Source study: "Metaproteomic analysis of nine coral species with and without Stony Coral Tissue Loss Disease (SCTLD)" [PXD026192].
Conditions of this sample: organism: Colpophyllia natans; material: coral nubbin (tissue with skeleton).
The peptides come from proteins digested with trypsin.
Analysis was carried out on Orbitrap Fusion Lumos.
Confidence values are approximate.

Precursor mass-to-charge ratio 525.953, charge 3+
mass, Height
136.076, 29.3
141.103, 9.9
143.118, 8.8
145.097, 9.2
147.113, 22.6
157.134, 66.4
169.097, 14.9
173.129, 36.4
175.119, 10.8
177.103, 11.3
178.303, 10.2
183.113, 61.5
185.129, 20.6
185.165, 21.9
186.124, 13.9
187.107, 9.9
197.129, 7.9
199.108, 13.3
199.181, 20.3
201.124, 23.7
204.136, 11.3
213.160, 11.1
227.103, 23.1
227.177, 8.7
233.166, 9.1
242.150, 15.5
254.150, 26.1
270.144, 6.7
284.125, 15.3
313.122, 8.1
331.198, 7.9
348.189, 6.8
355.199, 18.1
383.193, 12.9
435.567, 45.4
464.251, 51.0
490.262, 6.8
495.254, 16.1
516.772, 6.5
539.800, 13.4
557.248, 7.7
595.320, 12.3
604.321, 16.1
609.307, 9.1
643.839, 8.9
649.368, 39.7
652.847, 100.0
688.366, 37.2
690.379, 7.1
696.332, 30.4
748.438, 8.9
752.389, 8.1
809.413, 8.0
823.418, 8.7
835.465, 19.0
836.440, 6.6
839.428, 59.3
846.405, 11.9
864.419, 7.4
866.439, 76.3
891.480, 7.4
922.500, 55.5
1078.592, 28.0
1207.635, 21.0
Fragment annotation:
m/z 147.113: y1 +K
m/z 204.136: y2 +G
m/z 464.251: y4 +PY
m/z 649.368: y6 +GK
m/z 748.438: y7 +V
m/z 835.465: y8 +S
m/z 922.500: y9 +S
m/z 1078.592: y11 +GV
m/z 539.800: y11 2+
m/z 1207.635: y12 +E
m/z 604.321: y12 2+
m/z 652.847: y13 2+ +P
m/z 435.567: y13 3+
m/z 688.366: y14 2+ +A
m/z 201.124: b2 +VT
m/z 186.124: y2-H2O
m/z 187.107: y2-NH3
m/z 595.320: y12-H2O 2+
m/z 643.839: y13-H2O 2+
m/z 183.113: b2-H2O
m/z 254.150: b3-H2O
m/z 173.129: a2
m/z 141.103: internal AP-CO
m/z 169.097: internal AP
m/z 199.108: internal PE-CO
m/z 227.103: internal PE
m/z 270.144: internal TAP
m/z 284.125: internal PEG
m/z 383.193: internal PEGV
m/z 136.076: imm. Y
Sequences that fit:
1) VTAPEGVSSVGKPYGK	very strong, 99%
Mods: none
Calculated monoisotopic mass: 1574.8304 Da
Backbone bonds with an ion: 11 of 15
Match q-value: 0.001
Measured neutral mass: 1574.837 Da
Residues the ladder does not order: V1-T2, G6-V7, G11-K12, P13-Y14